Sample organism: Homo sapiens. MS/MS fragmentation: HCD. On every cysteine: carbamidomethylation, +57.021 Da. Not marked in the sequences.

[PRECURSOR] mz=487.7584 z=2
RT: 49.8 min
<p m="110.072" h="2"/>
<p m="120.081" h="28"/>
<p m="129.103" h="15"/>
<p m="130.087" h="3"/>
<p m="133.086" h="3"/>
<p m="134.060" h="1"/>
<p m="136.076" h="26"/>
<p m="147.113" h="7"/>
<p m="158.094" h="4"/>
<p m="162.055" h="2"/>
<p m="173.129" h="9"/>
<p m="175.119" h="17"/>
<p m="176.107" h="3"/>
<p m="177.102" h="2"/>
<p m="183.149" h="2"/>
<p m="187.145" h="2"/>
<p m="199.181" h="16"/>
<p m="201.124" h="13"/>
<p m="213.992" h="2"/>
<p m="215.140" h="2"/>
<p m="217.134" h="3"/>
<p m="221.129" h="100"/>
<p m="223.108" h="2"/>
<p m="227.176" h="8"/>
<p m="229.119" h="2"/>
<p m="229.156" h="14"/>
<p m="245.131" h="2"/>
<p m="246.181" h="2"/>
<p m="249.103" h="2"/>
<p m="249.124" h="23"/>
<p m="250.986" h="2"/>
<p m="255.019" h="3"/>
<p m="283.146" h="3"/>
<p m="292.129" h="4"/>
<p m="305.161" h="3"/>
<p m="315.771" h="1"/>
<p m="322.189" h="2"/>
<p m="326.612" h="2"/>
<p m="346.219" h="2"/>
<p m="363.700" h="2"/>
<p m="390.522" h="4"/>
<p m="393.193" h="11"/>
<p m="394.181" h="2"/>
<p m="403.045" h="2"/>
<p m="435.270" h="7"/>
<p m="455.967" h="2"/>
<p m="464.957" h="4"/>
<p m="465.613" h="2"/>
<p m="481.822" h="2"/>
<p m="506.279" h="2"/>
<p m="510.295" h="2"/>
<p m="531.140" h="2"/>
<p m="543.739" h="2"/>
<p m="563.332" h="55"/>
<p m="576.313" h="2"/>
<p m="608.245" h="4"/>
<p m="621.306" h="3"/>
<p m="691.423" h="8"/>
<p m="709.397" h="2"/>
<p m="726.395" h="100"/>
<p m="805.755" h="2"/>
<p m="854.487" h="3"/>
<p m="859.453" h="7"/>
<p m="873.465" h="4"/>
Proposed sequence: TFYGALFR (99%)
Modified residues: none | Elemental formula: C48H67N11O11 | Neutral mass: 973.502 Da | Stretches of unproven order: G4-A5
Assignments:
imm F: 120.081
imm Y: 136.076
y(1)-NH3: 158.094
y(1): 175.119
a(2): 221.129
b(2): 249.124
internal YGA: 292.129
y(2)-NH3: 305.161
y(2): 322.189
y(6)²⁺: 363.700
b(3)-H2O: 394.181
y(3): 435.270
y(5): 563.332
y(6): 726.395
y(7): 873.465